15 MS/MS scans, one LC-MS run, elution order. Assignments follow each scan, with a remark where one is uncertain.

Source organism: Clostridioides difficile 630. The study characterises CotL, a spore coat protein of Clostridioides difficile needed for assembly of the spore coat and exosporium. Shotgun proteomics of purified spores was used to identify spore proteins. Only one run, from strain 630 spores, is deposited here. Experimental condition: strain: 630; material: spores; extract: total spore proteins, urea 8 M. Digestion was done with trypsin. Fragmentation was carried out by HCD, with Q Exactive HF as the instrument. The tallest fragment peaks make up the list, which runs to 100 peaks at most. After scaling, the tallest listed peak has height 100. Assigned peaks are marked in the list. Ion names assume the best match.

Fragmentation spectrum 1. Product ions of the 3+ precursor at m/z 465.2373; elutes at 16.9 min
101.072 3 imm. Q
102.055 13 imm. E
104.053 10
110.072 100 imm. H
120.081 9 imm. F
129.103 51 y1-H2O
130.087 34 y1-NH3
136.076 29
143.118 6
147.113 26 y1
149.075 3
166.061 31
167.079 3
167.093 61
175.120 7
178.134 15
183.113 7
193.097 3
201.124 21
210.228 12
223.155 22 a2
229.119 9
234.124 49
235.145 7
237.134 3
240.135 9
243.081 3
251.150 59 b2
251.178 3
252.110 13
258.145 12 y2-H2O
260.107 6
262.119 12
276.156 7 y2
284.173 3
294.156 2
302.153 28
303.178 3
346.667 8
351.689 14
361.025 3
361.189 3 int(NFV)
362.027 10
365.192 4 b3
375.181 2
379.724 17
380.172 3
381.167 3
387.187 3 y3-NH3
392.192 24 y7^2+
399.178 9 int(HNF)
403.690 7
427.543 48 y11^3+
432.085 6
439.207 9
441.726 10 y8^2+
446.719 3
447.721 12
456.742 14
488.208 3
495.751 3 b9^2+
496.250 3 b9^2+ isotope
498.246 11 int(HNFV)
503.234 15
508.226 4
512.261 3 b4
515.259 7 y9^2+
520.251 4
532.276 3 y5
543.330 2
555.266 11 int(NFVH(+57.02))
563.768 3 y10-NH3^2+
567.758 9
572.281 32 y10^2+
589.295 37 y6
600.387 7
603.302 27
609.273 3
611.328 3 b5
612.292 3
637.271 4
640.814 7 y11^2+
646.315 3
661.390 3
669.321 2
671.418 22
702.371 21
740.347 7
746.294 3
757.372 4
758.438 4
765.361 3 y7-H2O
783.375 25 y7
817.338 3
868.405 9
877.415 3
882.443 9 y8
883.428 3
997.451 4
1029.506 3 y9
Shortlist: {"LHNFVH(+57.02)GGAQEK": "medium, 75%"}

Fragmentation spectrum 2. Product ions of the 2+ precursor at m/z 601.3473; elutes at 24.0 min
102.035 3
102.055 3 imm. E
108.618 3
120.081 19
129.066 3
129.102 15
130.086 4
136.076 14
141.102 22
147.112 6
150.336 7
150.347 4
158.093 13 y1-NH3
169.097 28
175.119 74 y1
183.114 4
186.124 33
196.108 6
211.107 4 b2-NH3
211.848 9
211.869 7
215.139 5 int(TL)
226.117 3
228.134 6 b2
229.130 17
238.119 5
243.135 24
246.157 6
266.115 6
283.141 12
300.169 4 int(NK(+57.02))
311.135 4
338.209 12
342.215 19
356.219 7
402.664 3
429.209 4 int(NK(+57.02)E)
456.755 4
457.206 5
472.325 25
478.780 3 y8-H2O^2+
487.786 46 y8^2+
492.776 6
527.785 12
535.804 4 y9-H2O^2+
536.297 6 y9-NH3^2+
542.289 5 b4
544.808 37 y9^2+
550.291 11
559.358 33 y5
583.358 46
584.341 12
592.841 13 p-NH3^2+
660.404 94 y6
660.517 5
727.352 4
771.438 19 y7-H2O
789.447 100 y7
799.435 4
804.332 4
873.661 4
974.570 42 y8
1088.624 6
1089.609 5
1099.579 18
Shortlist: {"INK(+57.02)ETGTLIR": "medium, 75%"}

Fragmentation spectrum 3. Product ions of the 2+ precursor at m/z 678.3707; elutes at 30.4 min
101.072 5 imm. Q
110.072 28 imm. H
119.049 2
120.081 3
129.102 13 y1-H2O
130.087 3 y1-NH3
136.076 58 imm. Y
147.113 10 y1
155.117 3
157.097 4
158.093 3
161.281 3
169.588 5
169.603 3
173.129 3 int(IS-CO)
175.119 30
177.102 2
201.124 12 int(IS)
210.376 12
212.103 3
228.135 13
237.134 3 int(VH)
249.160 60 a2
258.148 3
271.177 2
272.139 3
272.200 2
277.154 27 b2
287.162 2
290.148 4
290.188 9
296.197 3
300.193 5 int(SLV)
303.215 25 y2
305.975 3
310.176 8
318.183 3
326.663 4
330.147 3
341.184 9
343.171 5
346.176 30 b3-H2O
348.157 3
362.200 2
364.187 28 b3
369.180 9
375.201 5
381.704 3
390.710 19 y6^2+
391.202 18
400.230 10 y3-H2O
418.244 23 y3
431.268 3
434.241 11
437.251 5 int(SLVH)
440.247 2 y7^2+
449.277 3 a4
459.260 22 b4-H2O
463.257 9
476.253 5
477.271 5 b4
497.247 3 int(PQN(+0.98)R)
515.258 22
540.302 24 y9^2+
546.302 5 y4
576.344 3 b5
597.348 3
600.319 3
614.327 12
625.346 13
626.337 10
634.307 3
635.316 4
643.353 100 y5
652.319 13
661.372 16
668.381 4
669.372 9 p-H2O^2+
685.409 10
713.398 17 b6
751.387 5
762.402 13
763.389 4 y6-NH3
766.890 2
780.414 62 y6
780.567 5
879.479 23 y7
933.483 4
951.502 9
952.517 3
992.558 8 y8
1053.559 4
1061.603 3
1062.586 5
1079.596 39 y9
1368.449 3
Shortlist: {"YISLVHPQN(+0.98)RK": "fairly high, 85%", "YISLVHPQ(+0.98)NRK": "very low, 5%"}

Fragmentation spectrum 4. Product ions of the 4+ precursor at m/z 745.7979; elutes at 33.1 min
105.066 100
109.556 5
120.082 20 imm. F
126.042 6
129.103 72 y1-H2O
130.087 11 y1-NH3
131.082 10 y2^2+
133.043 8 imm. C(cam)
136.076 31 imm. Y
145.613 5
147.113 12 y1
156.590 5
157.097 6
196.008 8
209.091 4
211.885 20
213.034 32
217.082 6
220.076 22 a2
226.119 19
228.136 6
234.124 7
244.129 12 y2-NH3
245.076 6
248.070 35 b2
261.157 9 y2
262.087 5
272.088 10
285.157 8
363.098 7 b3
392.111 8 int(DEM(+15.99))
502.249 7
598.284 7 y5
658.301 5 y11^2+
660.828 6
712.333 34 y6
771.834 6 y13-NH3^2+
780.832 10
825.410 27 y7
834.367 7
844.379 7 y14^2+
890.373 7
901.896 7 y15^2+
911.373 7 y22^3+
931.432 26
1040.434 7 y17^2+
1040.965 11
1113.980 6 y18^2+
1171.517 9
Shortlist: {"SC(+57.02)DEM(+15.99)NFNYDKDESC(+57.02)DKINSSYNK at M+1": "fairly high, 90%", "SC(+57.02)DEM(+15.99)N(+0.98)FNYDKDESC(+57.02)DKINSSYNK": "very low, 5%"}

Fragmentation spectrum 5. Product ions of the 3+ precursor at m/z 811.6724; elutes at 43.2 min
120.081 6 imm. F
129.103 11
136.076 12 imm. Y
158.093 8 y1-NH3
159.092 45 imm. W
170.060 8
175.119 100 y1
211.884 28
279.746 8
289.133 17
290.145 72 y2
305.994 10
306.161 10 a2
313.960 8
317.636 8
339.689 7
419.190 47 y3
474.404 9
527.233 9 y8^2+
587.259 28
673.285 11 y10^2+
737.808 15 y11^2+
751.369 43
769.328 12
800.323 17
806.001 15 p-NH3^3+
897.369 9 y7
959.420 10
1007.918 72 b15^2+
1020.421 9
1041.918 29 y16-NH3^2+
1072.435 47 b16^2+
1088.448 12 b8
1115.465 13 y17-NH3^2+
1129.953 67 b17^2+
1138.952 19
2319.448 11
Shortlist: {"WFQN(-17.03)DREEYEREAYDEDR": "very low, 35%"}

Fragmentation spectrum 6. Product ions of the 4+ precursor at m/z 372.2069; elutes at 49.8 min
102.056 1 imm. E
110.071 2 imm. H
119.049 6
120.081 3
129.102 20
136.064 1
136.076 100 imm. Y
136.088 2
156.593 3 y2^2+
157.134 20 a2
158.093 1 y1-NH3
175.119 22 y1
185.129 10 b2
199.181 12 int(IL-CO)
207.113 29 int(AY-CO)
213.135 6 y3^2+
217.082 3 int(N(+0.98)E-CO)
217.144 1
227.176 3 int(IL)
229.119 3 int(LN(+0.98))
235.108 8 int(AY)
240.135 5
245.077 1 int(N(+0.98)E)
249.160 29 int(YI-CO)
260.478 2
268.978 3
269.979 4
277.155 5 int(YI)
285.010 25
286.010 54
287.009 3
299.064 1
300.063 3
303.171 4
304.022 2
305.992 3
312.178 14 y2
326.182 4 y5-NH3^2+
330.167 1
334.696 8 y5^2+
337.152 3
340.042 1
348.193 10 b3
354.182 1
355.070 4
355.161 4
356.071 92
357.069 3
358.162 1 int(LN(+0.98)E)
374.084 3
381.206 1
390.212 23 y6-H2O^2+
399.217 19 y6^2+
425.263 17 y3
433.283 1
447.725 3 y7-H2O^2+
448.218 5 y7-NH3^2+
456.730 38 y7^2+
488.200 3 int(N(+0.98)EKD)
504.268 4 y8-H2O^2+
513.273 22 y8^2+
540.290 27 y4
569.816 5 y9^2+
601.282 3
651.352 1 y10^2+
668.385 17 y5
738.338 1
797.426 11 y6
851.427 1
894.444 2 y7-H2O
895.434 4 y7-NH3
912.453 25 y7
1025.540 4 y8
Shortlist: {"LAYILN(+0.98)EKDLHR": "high, 99%"}

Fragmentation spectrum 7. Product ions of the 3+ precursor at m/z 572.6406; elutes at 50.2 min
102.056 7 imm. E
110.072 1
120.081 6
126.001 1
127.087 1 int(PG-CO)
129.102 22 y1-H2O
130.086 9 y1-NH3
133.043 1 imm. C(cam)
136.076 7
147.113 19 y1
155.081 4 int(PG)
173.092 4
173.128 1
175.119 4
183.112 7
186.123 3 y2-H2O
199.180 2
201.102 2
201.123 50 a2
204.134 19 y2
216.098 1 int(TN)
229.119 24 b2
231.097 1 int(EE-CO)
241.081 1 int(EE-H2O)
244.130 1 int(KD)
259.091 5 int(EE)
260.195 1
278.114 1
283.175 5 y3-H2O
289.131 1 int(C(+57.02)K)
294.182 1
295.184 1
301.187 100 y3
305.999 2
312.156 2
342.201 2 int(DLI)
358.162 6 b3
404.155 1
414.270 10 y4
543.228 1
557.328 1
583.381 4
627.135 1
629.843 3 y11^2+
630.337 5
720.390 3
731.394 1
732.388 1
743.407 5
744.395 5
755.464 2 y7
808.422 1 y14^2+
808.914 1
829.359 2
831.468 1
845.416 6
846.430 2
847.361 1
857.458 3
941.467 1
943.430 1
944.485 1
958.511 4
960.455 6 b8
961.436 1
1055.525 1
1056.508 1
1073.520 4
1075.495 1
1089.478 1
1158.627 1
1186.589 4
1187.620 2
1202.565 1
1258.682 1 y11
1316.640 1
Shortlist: {"VEEVTNC(+57.02)KDLIIPGK at M+1": "fairly high, 90%", "VEEVTN(+0.98)C(+57.02)KDLIIPGK": "very low, 10%"}

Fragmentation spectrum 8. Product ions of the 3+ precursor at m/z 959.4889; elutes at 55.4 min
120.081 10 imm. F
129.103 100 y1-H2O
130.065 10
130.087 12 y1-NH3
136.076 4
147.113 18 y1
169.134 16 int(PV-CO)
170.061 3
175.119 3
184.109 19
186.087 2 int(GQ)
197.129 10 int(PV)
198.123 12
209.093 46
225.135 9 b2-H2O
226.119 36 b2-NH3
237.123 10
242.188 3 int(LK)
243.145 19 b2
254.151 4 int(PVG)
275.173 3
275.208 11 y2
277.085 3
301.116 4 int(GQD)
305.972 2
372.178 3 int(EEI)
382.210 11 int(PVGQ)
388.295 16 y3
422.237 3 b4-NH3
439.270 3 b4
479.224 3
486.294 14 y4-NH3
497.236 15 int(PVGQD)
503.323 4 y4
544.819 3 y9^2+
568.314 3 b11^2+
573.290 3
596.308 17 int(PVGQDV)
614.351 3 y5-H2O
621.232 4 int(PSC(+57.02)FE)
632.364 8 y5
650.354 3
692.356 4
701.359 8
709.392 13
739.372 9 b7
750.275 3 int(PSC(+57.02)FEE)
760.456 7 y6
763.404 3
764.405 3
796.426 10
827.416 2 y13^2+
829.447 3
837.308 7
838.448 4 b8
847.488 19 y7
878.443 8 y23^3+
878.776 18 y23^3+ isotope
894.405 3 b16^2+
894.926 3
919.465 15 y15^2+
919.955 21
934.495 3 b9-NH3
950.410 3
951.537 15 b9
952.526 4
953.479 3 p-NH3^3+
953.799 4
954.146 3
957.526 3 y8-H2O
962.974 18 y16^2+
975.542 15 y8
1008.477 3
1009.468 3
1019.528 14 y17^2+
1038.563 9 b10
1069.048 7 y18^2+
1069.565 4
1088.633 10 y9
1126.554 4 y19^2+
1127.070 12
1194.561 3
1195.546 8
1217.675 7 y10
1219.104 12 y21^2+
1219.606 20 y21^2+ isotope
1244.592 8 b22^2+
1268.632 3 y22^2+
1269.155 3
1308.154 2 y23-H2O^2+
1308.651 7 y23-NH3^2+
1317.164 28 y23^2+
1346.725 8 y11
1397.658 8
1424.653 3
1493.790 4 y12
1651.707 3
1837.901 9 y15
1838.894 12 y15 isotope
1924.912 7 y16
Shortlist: {"NKPVGQDVISPSC(+57.02)FEEIQSKEDLKK at M+1": "high, 99%"}

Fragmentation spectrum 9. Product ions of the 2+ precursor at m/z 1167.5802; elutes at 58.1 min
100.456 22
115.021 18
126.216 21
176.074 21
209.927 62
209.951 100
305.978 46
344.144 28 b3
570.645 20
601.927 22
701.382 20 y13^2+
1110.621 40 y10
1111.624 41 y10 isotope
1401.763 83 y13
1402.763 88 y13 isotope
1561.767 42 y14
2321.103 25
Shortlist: {"DLDIDTVC(+57.02)PGHGPVLTENPRK at M+1": "low, 60%"}

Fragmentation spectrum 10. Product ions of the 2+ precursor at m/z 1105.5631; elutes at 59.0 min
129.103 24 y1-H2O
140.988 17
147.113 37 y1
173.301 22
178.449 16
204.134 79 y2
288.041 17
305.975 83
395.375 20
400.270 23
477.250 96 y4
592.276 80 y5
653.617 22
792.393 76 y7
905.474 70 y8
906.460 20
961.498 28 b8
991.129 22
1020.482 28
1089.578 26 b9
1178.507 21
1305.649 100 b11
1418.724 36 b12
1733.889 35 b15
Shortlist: {"AVTLRQEYQTN(+0.98)LTVDC(+57.02)IGK": "fairly high, 90%"}

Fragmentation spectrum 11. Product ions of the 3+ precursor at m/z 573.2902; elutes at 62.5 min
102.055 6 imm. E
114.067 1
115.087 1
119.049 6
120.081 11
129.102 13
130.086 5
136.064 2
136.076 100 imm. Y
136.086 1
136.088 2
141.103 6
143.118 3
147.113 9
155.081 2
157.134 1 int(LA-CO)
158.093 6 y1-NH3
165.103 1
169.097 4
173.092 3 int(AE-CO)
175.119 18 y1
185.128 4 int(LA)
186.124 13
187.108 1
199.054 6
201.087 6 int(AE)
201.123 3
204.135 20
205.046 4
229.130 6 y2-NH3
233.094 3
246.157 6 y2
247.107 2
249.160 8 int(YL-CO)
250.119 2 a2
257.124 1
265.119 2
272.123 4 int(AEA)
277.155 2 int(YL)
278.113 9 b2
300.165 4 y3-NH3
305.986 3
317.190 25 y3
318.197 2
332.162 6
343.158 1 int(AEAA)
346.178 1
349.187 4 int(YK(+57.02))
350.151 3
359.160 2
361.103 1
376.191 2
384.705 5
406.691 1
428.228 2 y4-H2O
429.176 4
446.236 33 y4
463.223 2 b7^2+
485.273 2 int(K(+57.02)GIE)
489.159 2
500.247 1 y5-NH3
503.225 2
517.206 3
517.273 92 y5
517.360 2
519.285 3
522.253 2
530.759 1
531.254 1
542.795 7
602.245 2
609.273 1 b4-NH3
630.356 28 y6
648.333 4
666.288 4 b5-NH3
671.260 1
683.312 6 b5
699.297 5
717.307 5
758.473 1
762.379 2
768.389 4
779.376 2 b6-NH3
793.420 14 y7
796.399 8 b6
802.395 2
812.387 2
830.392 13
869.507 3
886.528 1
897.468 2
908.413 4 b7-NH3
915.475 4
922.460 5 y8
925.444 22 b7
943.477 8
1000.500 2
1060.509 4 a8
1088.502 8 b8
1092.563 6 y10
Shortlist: {"YNYK(+57.02)GIEYLAEAAR": "low, 40%", "(+57.02)-YNYKGIEYLAEAAR": "very low, 35%"}

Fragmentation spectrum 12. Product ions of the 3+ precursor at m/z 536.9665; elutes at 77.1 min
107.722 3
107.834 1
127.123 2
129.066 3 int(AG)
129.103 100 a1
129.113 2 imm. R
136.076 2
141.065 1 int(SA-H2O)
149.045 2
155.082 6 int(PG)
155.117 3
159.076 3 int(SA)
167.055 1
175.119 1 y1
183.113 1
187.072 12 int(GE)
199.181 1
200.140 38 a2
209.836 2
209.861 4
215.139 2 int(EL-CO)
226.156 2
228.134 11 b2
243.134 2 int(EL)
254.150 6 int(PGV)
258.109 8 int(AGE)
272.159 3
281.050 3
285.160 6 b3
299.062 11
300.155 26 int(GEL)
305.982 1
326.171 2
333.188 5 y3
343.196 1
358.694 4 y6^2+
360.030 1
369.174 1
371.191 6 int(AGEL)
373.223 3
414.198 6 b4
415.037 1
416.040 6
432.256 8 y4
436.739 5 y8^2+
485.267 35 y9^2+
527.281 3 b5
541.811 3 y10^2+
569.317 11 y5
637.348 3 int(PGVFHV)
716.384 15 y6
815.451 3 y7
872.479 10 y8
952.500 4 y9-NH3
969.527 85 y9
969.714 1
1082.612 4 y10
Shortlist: {"(+57.02)-VAGELLPGVFHVSAR": "medium, 65%", "VAGE(+57.02)LLPGVFHVSAR": "very low, 5%"}

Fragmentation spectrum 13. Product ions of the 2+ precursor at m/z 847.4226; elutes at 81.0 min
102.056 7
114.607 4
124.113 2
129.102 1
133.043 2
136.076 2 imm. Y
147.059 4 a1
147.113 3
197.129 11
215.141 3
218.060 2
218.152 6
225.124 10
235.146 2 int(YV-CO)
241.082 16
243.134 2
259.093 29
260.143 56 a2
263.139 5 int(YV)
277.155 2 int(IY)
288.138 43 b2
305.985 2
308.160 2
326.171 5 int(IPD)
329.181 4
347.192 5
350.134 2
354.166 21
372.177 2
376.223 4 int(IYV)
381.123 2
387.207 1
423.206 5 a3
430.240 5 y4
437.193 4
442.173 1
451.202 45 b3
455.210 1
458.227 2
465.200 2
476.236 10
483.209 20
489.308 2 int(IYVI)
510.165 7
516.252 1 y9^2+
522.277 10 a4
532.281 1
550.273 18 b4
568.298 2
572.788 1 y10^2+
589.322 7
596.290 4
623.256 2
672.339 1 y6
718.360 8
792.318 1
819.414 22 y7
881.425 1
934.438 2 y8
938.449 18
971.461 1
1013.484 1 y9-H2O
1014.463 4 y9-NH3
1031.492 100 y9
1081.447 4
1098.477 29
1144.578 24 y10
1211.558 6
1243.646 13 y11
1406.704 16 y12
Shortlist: {"(+43.01)-MIYVIPDFQNPTGR": "fairly high, 85%"}

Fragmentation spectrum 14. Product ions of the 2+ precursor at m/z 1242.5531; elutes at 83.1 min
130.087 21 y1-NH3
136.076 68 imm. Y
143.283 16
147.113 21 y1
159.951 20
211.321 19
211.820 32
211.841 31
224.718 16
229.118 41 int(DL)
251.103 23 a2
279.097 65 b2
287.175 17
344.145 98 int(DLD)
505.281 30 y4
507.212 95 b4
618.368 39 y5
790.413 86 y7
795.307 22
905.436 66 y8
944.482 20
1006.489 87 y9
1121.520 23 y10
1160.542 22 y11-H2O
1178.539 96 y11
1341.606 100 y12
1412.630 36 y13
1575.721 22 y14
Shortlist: {"YDLDLSNSYAYGDTN(+0.98)GDINMLK at M+1": "fairly high, 90%"}

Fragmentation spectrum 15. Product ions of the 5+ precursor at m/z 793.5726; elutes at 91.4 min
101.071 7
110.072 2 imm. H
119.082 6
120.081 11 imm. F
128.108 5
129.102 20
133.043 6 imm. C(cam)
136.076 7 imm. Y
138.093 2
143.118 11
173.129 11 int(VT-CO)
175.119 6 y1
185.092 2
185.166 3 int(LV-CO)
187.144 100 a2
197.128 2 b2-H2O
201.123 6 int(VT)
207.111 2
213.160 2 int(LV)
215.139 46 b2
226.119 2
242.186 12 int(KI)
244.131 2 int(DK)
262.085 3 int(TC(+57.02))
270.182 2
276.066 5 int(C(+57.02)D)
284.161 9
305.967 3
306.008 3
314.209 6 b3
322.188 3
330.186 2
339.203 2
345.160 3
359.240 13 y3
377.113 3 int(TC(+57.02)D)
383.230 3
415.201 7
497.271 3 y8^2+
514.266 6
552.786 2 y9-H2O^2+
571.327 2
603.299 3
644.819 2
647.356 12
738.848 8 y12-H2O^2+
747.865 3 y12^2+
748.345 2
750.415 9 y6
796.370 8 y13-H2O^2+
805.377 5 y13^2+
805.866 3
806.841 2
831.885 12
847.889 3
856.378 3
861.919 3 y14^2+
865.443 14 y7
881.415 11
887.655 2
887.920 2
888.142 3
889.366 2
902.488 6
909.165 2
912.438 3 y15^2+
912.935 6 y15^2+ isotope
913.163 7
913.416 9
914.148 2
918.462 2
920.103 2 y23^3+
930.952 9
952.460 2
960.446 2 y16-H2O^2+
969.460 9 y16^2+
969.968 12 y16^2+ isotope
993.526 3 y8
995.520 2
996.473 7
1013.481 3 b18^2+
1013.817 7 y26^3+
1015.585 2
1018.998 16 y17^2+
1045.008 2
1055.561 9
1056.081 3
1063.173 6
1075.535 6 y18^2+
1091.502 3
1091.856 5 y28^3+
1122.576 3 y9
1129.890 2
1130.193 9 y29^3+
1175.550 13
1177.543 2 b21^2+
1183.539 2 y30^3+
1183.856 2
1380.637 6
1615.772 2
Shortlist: {"TLVTC(+57.02)DSFGSHYSN(+0.98)DKIVNTLDENEEKDYLDALR at M+1": "low, 50%", "TLVTC(+57.02)DSFGSHYSNDKIVNTLDENEEKDYLDALR at M+2": "low, 40%"}